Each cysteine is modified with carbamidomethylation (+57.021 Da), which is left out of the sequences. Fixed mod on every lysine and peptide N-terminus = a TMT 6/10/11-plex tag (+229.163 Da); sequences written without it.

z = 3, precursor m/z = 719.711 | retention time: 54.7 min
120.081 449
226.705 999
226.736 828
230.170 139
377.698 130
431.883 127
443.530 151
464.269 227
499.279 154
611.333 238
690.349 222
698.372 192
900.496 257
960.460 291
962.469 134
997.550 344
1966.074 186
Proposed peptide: SFFSFDSLPPLSPSPFR, fairly high, 90%
Monoisotopic mass: 2156.1145 Da | Share of listed intensity explained: 50% | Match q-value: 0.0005 | Order not fixed by the main ion series: S1-F2, F5-D6, S7-L8, P10-L11, S12-R17
Peaks accounted for: 120.081 is imm(F), 230.170 is tag ion, 464.269 is b2, 499.279 is y9(2+), 611.333 is b3, 690.349 is y6, 698.372 is b4, 900.496 is y8, 960.460 is b6, 997.550 is y9

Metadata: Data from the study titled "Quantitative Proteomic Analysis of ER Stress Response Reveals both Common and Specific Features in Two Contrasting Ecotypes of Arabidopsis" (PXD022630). Biological source: Arabidopsis thaliana. Recorded for this sample: material: whole seedlings. Digested with trypsin. Run on Q Exactive, fragmented with HCD.